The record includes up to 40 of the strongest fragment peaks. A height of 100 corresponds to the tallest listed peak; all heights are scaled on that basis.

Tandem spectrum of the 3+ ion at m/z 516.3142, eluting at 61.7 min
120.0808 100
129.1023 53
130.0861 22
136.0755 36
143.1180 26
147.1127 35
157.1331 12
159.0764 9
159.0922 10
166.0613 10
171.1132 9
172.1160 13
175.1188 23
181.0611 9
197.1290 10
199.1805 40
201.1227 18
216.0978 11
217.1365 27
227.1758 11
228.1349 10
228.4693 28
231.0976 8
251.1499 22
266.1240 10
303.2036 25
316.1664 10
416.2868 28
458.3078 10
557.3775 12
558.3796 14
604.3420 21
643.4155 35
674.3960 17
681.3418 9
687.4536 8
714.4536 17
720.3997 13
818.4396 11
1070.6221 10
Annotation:
129.1023,y1-H2O
130.0861,y1-NH3
147.1127,y1
199.1805,a2
227.1758,b2
228.1349,int GGI
303.2036,y3
416.2868,y4
604.3420,y12^2
643.4155,y7
714.4536,y8
720.3997,b6
1070.6221,y11
Assignment: LLIHQS(+27.99)LAGGIIGVK
Estimated confidence: high, 85%
Modified residues: formylation on S6 | Formula: C71H123N19O19 | Monoisotopic mass: 1545.9243 Da | Precursor error: -2.3 ppm | Cleavages seen: 9 of 14 | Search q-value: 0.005 | Protein: Heterogeneous nuclear ribonucleoprotein K (HNRNPK, P61978) | Organism: Homo sapiens | Neutral mass: 1545.921 Da | Residues whose order the peaks leave open: Q5-S6, G9-I11, G13-V14

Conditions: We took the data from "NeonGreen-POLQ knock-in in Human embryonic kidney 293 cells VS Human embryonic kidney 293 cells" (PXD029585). The material is from Homo sapiens. Experimental condition: strain: HEK-293T; material: nuclear extract; extract: mNeonGreen-Trap immunoprecipitation. The protease here was trypsin. Precursors were fragmented using HCD; instrument: Orbitrap Exploris 480.